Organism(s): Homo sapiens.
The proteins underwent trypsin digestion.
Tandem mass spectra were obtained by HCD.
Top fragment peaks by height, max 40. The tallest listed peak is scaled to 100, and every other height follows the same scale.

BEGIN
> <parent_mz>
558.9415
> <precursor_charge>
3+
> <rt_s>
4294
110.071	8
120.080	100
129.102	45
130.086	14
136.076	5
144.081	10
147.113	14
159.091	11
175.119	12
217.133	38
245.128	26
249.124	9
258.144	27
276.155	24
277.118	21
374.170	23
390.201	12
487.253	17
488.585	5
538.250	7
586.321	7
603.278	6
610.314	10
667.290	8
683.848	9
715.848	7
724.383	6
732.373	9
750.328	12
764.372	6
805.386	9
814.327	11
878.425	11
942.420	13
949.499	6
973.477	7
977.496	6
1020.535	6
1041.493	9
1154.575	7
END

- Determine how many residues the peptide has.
  It has 13 residues.

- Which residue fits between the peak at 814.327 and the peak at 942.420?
  gap=128.093; residue=lysine (K); residue mass=128.095

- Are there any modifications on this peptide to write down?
  Yes - oxidation on M8.

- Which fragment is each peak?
  147.113 y1 +K | 276.155 y2 +E | 538.250 y4 +FD | 667.290 y5 +E | 814.327 y6 +M(ox) | 942.420 y7 +K | 1041.493 y8 +V | 1154.575 y9 +L | 715.848 y11^2+ +FE | 764.372 y12^2+ +P | 245.128 b2 +FP | 129.102 y1-H2O | 130.086 y1-NH3 | 258.144 y2-H2O | 750.328 y6-CH4SO | 878.425 y7-CH4SO | 977.496 y8-CH4SO | 683.848 y11-CH4SO^2+ | 732.373 y12-CH4SO^2+ | 217.133 a2 | 249.124 internal FE-CO | 277.118 internal FE | 374.170 internal PFE | 390.201 internal FEL | 487.253 internal PFEL | 586.321 internal PFELV | 120.080 F immonium

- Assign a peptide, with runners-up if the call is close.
  * FPFELVKM(ox)EFDEK - 99%

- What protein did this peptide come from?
  Dynamin-2 (DNM2, P50570), residues 370 to 382 (other genes whose proteins hold it: 1).